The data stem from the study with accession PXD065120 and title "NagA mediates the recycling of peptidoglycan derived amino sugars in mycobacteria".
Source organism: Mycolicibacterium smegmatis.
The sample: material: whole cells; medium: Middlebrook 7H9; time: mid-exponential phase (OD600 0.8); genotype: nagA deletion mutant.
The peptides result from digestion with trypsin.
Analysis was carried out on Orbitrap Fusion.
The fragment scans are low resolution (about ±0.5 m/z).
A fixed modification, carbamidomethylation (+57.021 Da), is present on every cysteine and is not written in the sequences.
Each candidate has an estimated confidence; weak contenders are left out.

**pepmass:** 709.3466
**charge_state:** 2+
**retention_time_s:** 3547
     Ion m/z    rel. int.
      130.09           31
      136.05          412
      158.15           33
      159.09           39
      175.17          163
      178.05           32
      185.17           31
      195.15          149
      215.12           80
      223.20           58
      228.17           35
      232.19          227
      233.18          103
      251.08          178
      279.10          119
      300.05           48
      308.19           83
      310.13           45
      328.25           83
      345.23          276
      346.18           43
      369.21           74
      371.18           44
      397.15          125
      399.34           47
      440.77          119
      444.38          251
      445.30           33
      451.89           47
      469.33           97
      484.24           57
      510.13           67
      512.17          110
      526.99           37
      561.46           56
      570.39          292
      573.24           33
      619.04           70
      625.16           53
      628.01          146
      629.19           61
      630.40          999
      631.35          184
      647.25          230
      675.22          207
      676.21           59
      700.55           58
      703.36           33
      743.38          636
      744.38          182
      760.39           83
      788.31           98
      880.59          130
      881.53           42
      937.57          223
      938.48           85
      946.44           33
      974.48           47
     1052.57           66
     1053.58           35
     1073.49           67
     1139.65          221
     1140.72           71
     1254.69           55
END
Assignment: YDSDGHIWVLGR
Assignment confidence: 99%
Chemical formula: C64H92N18O19
Calculated mass: 1416.6786 Da
Cleavages seen: 11 of 11
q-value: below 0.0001
Source protein: Acetyl-coenzyme A synthetase (acsA, A0R5G1)
Residues: 800-811
Taxon: Mycolicibacterium smegmatis
Measured neutral mass: 1416.679 Da
Order not fixed by the main ion series: none
Annotation:
ion	m/z
y(1)	175.17
y(2)	232.19
y(3)	345.23
y(4)	444.38
y(5)	630.40
y(6)	743.38
y(7)	880.59
y(7)++	440.77
y(8)	937.57
y(8)++	469.33
y(9)	1052.57
y(9)++	526.99
y(10)	1139.65
y(10)++	570.39
y(11)	1254.69
y(11)++	628.01
b(2)	279.10
b(6)	675.22
b(7)	788.31
b(8)	974.48
b(9)	1073.49
y(1)-NH3	158.15
y(2)-NH3	215.12
y(3)-NH3	328.25
a(2)	251.08
a(5)	510.13
a(6)	647.25
a(7)	760.39
a(8)	946.44
precursor-H2O++	700.55
Imm-W	159.09
y(4) M+1	445.30
y(5) M+1	631.35
b(6) M+1	676.21
y(6) M+1	744.38
y(7) M+1	881.53
y(8) M+1	938.48
y(9) M+1	1053.58
y(10) M+1	1140.72